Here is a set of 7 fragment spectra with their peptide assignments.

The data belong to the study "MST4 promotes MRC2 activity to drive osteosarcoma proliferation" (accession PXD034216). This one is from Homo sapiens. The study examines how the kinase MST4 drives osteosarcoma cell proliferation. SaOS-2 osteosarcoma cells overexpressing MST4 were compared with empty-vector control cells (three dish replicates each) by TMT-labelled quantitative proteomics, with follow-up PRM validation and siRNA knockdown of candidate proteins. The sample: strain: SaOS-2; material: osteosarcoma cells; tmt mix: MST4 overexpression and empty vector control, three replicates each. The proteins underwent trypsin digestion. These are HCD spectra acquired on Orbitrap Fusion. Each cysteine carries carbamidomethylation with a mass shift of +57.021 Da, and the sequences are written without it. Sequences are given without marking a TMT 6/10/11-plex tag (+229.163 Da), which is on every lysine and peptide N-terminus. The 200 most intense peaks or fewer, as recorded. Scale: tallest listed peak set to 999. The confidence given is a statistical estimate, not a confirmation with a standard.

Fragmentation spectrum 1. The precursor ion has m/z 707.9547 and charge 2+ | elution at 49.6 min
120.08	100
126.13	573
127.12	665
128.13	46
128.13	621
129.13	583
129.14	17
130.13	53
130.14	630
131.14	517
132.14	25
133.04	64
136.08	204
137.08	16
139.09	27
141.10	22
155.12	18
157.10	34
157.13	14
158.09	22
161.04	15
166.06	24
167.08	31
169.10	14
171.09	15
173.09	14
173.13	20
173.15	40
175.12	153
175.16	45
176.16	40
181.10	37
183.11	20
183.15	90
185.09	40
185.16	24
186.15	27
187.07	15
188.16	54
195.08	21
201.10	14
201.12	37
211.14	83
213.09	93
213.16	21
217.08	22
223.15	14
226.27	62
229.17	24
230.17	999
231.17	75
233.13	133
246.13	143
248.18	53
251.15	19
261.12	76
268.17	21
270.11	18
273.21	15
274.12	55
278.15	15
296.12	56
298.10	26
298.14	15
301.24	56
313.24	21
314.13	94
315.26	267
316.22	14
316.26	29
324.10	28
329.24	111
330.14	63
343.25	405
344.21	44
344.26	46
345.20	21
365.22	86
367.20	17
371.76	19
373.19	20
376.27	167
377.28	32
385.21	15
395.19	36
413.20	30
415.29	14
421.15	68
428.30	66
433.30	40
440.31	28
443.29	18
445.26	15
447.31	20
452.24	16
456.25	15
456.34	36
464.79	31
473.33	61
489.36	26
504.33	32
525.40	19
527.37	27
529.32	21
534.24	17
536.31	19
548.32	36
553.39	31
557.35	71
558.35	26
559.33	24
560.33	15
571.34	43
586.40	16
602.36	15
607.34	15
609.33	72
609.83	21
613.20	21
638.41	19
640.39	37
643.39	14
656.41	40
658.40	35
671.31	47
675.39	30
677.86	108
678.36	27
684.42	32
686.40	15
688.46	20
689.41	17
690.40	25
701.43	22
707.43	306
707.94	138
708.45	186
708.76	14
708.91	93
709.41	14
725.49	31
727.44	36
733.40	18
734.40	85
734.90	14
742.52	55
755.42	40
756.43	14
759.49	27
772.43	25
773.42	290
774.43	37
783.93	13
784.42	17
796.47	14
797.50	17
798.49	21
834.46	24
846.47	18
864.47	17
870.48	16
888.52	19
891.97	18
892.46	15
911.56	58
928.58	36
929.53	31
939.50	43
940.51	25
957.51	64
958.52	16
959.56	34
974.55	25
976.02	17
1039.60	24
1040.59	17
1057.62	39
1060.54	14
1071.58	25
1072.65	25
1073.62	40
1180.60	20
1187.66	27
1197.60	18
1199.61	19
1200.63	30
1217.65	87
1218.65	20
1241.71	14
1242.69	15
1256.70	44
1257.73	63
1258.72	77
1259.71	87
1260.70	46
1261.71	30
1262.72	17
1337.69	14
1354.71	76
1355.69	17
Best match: LLAEAALQK
Confidence: 99%
Precursor mass error: -0.9 ppm; Protein: WD repeat-containing protein 35 (WDR35, Q9P2L0)
Fragment matches: 376.27 (y1), 504.33 (y2), 688.46 (y4), 759.49 (y5), 888.52 (y6), 959.56 (y7), 1072.65 (y8), 343.25 (b1), 456.34 (b2), 527.37 (b3), 656.41 (b4), 727.44 (b5), 798.49 (b6), 911.56 (b7), 638.41 (b4-H2O), 315.26 (a1), 230.17 (whole tag), 126.13 (reporter ion), 127.12 (reporter ion), 128.13 (reporter ion), 128.13 (reporter ion), 129.13 (reporter ion), 129.14 (reporter ion), 130.13 (reporter ion), 130.14 (reporter ion), 131.14 (reporter ion), 132.14 (reporter ion isotope), 231.17 (whole tag isotope), 316.26 (a1 isotope), 344.26 (b1 isotope), 377.28 (y1 isotope)

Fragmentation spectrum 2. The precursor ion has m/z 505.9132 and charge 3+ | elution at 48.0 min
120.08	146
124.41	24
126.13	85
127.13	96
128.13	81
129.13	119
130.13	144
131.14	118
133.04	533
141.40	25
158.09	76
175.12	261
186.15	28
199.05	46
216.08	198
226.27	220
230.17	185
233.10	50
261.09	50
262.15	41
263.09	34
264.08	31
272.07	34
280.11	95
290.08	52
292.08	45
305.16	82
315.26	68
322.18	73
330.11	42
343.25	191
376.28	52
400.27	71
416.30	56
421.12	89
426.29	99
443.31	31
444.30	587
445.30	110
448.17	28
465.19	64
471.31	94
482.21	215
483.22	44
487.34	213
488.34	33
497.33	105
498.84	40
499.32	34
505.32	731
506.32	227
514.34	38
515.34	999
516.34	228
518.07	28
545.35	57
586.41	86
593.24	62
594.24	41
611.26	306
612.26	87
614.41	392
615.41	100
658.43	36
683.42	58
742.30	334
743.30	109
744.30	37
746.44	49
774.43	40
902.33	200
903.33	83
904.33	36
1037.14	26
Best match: LTAVCMECFR
Confidence: 99%
Precursor mass error: -4.5 ppm; Protein: Thymidine kinase, cytosolic (TK1, P04183)
Fragment matches: 175.12 (y1), 322.18 (y2), 482.21 (y3), 611.26 (y4), 742.30 (y5), 902.33 (y6), 343.25 (b1), 444.30 (b2), 515.34 (b3), 614.41 (b4), 774.43 (b5), 158.09 (y1-NH3), 305.16 (y2-NH3), 465.19 (y3-NH3), 233.10 (y3-NH3++), 593.24 (y4-H2O), 426.29 (b2-H2O), 497.33 (b3-H2O), 315.26 (a1), 416.30 (a2), 487.34 (a3), 586.41 (a4), 746.44 (a5), 261.09 (ME internal), 264.08 (CM-CO internal), 272.07 (EC-H2O internal), 290.08 (EC internal), 292.08 (CM internal), 421.12 (CME internal), 120.08 (Imm-F), 133.04 (Imm-C(cam)), 230.17 (whole tag), 126.13 (reporter ion), 127.13 (reporter ion), 128.13 (reporter ion), 129.13 (reporter ion), 130.13 (reporter ion), 131.14 (reporter ion), 445.30 (b2 isotope), 483.22 (y3 isotope), 516.34 (b3 isotope), 612.26 (y4 isotope), 615.41 (b4 isotope), 743.30 (y5 isotope), 903.33 (y6 isotope), 904.33 (y6 2nd isotope)

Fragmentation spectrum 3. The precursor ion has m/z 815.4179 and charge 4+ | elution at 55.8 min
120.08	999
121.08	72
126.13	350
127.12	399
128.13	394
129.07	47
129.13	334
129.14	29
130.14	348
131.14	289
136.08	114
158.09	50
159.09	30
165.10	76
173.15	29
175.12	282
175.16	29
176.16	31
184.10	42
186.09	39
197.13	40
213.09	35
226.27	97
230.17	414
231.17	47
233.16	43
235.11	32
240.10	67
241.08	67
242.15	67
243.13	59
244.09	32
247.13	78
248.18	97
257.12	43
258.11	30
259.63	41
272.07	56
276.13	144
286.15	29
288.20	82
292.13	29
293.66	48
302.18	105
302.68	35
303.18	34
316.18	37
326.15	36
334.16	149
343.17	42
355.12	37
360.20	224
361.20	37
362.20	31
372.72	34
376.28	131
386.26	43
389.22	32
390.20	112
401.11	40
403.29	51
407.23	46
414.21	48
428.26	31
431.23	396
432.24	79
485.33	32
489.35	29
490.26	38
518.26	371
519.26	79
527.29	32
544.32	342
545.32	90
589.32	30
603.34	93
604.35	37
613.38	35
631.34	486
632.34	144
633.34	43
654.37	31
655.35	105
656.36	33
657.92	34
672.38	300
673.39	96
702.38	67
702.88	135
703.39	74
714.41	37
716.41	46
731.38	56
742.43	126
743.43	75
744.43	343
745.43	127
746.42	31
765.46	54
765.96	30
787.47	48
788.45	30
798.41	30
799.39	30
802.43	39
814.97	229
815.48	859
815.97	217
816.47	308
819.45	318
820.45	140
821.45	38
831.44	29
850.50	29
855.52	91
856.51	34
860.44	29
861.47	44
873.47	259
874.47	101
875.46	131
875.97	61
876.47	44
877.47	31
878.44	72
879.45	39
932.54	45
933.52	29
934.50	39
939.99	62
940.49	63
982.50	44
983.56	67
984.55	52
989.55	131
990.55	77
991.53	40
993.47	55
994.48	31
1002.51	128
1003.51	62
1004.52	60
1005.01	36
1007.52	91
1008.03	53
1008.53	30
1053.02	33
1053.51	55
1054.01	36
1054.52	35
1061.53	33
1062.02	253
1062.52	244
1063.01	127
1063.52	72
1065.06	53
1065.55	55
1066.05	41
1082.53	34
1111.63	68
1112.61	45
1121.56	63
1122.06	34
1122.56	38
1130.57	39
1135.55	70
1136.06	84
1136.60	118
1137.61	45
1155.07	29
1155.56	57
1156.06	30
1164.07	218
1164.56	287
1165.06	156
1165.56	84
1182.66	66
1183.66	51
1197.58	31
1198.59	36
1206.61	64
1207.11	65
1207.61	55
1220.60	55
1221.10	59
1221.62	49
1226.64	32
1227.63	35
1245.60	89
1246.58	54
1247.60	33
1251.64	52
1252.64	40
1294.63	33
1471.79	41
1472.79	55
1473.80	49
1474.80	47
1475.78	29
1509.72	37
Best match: CQILEEQDFKEEDFGLFQLAGQR
Confidence: 99%
Precursor mass error: -0.2 ppm; Protein: Glomulin (GLMN, Q92990)
Fragment matches: 175.12 (y1), 360.20 (y3), 431.23 (y4), 544.32 (y5), 672.38 (y6), 819.45 (y7), 932.54 (y8), 989.55 (y9), 1251.64 (y11), 1509.72 (y13), 1007.52 (y15++), 390.20 (b1), 518.26 (b2), 631.34 (b3), 744.43 (b4), 873.47 (b5), 1002.51 (b6), 1130.57 (b7), 1245.60 (b8), 875.46 (b10++), 939.99 (b11++), 1062.02 (b13++), 1135.55 (b14++), 1164.07 (b15++), 1220.60 (b16++), 158.09 (y1-NH3), 286.15 (y2-NH3), 343.17 (y3-NH3), 414.21 (y4-NH3), 527.29 (y5-NH3), 655.35 (y6-NH3), 802.43 (y7-NH3), 1053.02 (b13-H2O++), 1053.51 (b13-NH3++), 1155.07 (b15-H2O++), 1155.56 (b15-NH3++), 490.26 (a2), 603.34 (a3), 129.07 (AG internal), 186.09 (GQ internal), 240.10 (EQ-H2O internal), 242.15 (QI internal), 243.13 (LE internal), 244.09 (QD internal), 257.12 (AGQ internal), 258.11 (EQ internal), 276.13 (FQ internal), 389.22 (LFQ internal), 731.38 (KEED internal), 120.08 (Imm-F), 230.17 (whole tag), 126.13 (reporter ion), 127.12 (reporter ion), 128.13 (reporter ion), 129.13 (reporter ion), 129.14 (reporter ion), 130.14 (reporter ion), 131.14 (reporter ion), 121.08 (Imm-F isotope), 231.17 (whole tag isotope), 361.20 (y3 isotope), 432.24 (y4 isotope), 519.26 (b2 isotope), 545.32 (y5 isotope), 632.34 (b3 isotope), 633.34 (b3 2nd isotope), 673.39 (y6 isotope), 745.43 (b4 isotope), 820.45 (y7 isotope), 821.45 (y7 2nd isotope), 874.47 (b5 isotope), 875.97 (b10++ isotope), 876.47 (b10++ 2nd isotope), 940.49 (b11++ isotope), 990.55 (y9 isotope), 1003.51 (b6 isotope), 1004.52 (b6 2nd isotope), 1054.01 (b13-NH3++ isotope), 1054.52 (b13-NH3++ 2nd isotope), 1062.52 (b13++ isotope), 1136.06 (b14++ isotope), 1156.06 (b15-NH3++ isotope), 1164.56 (b15++ isotope), 1165.06 (b15++ 2nd isotope), 1165.56 (b15++ 3rd isotope), 1221.10 (b16++ isotope), 1252.64 (y11 isotope)

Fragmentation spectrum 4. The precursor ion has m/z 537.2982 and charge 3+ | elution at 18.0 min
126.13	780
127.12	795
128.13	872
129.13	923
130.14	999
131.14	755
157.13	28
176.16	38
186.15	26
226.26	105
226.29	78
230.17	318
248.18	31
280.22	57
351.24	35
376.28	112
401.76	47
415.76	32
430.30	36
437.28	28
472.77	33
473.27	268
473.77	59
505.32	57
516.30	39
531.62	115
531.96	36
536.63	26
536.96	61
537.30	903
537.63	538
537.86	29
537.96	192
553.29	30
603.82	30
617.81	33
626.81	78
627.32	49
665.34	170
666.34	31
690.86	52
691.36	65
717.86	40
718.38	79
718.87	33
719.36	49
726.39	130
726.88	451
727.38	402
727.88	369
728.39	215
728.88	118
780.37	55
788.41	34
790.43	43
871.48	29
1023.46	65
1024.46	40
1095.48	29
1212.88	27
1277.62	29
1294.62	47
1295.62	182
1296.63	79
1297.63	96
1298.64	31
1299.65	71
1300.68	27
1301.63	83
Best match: KNEDCEK
Confidence: 99%
Precursor mass error: -1.4 ppm; Protein: U3 small nucleolar RNA-associated protein NOL7 (NOL7, Q9UMY1)
Fragment matches: 376.28 (y1), 505.32 (y2), 665.34 (y3), 780.37 (y4), 1023.46 (y6), 351.24 (b2++), 415.76 (b3++), 473.27 (b4++), 553.29 (b5++), 617.81 (b6++), 531.62 (parent-NH3+++), 537.30 (parent+++), 230.17 (whole tag), 126.13 (reporter ion), 127.12 (reporter ion), 128.13 (reporter ion), 129.13 (reporter ion), 130.14 (reporter ion), 131.14 (reporter ion), 473.77 (b4++ isotope), 531.96 (parent-NH3+++ isotope), 537.63 (parent+++ isotope), 537.96 (parent+++ 2nd isotope), 666.34 (y3 isotope), 1024.46 (y6 isotope)

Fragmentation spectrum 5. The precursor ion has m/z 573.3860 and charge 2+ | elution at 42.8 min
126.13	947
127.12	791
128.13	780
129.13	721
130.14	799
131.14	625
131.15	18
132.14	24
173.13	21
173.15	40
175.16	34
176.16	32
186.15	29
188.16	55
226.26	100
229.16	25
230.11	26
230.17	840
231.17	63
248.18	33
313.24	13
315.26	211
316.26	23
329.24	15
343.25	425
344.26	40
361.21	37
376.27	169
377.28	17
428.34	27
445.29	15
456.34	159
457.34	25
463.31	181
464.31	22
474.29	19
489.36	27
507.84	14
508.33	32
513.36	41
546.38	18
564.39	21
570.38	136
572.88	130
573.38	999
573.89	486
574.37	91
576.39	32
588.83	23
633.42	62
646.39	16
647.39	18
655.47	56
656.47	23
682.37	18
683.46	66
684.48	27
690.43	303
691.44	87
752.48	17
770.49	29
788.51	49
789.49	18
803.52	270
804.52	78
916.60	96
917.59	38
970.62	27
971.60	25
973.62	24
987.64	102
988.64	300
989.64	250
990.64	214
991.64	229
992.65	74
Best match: LIGGISK
Confidence: 90%
Also possible: ILGGLSK - 5%
Precursor mass error: -1.0 ppm
Fragment matches under the best match: 376.27 (y1), 463.31 (y2), 576.39 (y3), 633.42 (y4), 690.43 (y5), 803.52 (y6), 343.25 (b1), 456.34 (b2), 513.36 (b3), 570.38 (b4), 683.46 (b5), 770.49 (b6), 445.29 (y2-H2O), 752.48 (b6-H2O), 315.26 (a1), 428.34 (a2), 655.47 (a5), 564.39 (parent-H2O++), 573.38 (parent++), 230.17 (whole tag), 126.13 (reporter ion), 127.12 (reporter ion), 128.13 (reporter ion), 129.13 (reporter ion), 130.14 (reporter ion), 131.14 (reporter ion), 131.15 (reporter ion), 132.14 (reporter ion isotope), 231.17 (whole tag isotope), 316.26 (a1 isotope), 344.26 (b1 isotope), 377.28 (y1 isotope), 457.34 (b2 isotope), 464.31 (y2 isotope), 573.89 (parent++ isotope), 656.47 (a5 isotope), 691.44 (y5 isotope), 804.52 (y6 isotope)

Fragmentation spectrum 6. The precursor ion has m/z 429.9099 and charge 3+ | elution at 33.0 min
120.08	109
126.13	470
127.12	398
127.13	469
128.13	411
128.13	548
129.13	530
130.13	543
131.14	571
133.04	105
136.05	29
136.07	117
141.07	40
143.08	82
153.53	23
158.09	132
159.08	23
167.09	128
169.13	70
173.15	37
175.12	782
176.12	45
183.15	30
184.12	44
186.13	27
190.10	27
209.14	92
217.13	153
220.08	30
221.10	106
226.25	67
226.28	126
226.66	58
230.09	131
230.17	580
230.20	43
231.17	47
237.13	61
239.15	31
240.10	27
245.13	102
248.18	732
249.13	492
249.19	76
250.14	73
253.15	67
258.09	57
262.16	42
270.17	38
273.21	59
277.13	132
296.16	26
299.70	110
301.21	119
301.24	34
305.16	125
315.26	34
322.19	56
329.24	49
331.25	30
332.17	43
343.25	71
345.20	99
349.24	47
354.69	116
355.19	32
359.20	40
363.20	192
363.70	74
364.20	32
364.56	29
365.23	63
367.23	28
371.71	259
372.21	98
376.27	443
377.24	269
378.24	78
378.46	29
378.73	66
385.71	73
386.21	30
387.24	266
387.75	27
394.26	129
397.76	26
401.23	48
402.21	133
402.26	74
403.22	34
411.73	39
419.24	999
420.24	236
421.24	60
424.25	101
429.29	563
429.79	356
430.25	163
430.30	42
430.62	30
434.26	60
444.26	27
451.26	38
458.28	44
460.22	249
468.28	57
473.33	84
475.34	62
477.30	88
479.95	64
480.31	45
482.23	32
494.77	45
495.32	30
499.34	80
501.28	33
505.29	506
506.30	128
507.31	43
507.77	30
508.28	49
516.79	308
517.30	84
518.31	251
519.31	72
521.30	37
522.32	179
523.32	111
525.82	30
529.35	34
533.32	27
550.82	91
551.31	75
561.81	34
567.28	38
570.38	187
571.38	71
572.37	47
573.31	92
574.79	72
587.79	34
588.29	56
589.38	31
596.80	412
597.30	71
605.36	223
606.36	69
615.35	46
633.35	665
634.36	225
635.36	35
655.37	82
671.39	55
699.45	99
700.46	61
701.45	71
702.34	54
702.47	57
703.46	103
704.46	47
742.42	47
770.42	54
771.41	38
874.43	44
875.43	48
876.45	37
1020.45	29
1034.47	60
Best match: FQQHVPFR
Confidence: 99%
Precursor mass error: -0.6 ppm; Protein: Kinesin-like protein KIF20B (KIF20B, Q96Q89)
Fragment matches: 175.12 (y1), 322.19 (y2), 419.24 (y3), 518.31 (y4), 655.37 (y5), 377.24 (b1), 505.29 (b2), 633.35 (b3), 770.42 (b4), 385.71 (b4++), 158.09 (y1-NH3), 305.16 (y2-NH3), 401.23 (y3-H2O), 402.21 (y3-NH3), 501.28 (y4-NH3), 615.35 (b3-H2O), 349.24 (a1), 477.30 (a2), 605.36 (a3), 742.42 (a4), 120.08 (Imm-F), 230.17 (whole tag), 126.13 (reporter ion), 127.12 (reporter ion), 127.13 (reporter ion), 128.13 (reporter ion), 128.13 (reporter ion), 129.13 (reporter ion), 130.13 (reporter ion), 131.14 (reporter ion), 176.12 (y1 isotope), 231.17 (whole tag isotope), 378.24 (b1 isotope), 386.21 (b4++ isotope), 403.22 (y3-NH3 isotope), 420.24 (y3 isotope), 421.24 (y3 2nd isotope), 506.30 (b2 isotope), 519.31 (y4 isotope), 606.36 (a3 isotope), 634.36 (b3 isotope), 635.36 (b3 2nd isotope)

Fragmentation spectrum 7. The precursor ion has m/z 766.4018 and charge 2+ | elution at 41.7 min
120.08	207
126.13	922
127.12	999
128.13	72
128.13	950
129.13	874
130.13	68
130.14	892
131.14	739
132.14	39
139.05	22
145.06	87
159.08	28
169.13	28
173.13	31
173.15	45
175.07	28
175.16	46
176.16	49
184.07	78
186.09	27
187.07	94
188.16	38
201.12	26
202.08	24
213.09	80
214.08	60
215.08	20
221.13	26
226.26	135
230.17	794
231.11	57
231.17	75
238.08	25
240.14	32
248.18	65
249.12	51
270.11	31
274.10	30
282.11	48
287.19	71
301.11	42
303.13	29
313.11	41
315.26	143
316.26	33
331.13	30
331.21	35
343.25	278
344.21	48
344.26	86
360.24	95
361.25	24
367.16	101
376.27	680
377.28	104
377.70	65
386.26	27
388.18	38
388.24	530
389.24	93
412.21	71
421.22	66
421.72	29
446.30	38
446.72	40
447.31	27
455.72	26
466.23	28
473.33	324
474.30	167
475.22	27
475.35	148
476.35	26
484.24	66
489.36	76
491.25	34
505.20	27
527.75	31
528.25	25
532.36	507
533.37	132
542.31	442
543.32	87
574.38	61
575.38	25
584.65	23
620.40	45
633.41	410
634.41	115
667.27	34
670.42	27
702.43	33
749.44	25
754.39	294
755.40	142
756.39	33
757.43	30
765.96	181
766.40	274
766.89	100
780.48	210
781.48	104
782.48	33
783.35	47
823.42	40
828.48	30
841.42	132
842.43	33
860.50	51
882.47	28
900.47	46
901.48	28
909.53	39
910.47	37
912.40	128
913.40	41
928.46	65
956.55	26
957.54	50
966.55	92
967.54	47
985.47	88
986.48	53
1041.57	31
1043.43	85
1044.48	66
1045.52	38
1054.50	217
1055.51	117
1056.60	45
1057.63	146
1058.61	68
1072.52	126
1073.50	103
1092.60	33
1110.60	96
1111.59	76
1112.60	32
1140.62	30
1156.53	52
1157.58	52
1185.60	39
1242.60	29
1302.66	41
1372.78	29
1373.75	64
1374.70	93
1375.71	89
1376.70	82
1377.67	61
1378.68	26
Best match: TCYEEMLK
Confidence: 90%
Precursor mass error: +4.1 ppm; Protein: RING finger and CHY zinc finger domain-containing protein 1 (RCHY1, Q96PM5)
Fragment matches: 376.27 (y1), 489.36 (y2), 620.40 (y3), 749.44 (y4), 1041.57 (y6), 331.21 (b1), 491.25 (b2), 783.35 (b4), 912.40 (b5), 1043.43 (b6), 1156.53 (b7), 766.40 (parent++), 230.17 (whole tag), 126.13 (reporter ion), 127.12 (reporter ion), 128.13 (reporter ion), 128.13 (reporter ion), 129.13 (reporter ion), 130.13 (reporter ion), 130.14 (reporter ion), 131.14 (reporter ion), 132.14 (reporter ion isotope), 231.17 (whole tag isotope), 377.28 (y1 isotope), 766.89 (parent++ isotope), 913.40 (b5 isotope)